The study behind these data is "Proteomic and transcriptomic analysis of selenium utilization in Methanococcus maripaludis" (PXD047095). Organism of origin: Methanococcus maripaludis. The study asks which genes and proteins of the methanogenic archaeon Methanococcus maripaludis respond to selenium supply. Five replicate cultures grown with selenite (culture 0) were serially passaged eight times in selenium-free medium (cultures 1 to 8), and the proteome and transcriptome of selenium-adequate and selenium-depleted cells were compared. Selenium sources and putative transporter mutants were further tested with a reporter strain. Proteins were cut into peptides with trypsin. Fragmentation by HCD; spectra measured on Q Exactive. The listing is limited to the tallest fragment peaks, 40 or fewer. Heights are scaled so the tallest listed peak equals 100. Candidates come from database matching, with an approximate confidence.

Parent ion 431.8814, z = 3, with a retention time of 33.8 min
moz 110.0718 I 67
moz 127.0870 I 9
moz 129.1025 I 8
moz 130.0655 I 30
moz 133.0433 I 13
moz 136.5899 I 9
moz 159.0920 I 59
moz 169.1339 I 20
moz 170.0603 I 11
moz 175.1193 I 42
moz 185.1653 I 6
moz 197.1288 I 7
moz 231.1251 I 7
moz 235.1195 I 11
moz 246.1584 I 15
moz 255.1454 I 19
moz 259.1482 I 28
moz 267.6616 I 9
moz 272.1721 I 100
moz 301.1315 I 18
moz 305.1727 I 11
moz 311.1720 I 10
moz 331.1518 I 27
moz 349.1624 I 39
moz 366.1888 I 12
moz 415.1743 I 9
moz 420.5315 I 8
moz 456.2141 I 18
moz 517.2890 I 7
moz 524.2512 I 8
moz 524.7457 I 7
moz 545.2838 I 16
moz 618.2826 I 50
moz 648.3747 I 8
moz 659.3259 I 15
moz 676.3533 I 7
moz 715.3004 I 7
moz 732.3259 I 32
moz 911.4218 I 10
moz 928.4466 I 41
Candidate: GK[Carbamyl]HPVNWC[Carbamidomethyl]PR
ID confidence: 0.70
Could also be: [Carbamyl]-GKHPVNWC[Carbamidomethyl]PR, 0.20
Species: Methanococcus maripaludis; Observed mass: 1292.622 Da
Peak identities under the best match:
- 110.0718: immonium H
- 133.0433: immonium C(cam)
- 136.5899: y2(2+)
- 159.0920: immonium W
- 169.1339: int PV-CO
- 175.1193: y1
- 197.1288: int PV
- 235.1195: int HP
- 255.1454: y2-NH3
- 272.1721: y2
- 301.1315: y4-NH3(2+)
- 311.1720: int PVN
- 349.1624: b3-NH3
- 366.1888: b3
- 415.1743: y3-NH3
- 456.2141: y7-NH3(2+)
- 524.7457: y8-NH3(2+)
- 545.2838: b5-NH3
- 618.2826: y4
- 659.3259: b6-NH3
- 676.3533: b6
- 715.3004: y5-NH3
- 732.3259: y5
- 911.4218: y7-NH3
- 928.4466: y7